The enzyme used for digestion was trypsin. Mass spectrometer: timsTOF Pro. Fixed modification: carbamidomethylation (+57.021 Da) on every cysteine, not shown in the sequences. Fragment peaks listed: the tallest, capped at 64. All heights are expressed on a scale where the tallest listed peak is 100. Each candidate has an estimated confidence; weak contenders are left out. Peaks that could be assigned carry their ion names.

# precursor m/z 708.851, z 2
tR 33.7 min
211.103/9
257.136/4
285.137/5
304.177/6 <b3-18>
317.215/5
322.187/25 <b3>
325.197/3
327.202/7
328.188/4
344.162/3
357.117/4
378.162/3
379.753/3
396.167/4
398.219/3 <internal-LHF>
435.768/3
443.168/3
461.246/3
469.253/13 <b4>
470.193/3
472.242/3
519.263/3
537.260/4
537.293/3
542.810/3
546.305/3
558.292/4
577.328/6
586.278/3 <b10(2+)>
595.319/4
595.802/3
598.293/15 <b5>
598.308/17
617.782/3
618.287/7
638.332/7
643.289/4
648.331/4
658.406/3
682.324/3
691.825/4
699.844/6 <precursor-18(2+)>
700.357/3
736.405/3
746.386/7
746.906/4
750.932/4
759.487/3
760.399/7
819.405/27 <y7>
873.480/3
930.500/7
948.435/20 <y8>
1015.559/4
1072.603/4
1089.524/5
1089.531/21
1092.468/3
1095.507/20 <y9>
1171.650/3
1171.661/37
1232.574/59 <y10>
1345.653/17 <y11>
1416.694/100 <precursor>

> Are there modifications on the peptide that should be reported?
None.

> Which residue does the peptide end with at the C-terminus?
Arginine (R)

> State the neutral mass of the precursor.
1415.687 Da, where the mass equals 2 times (m/z − 1.00728).

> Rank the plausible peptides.
ALHFEPEEFAAR - very high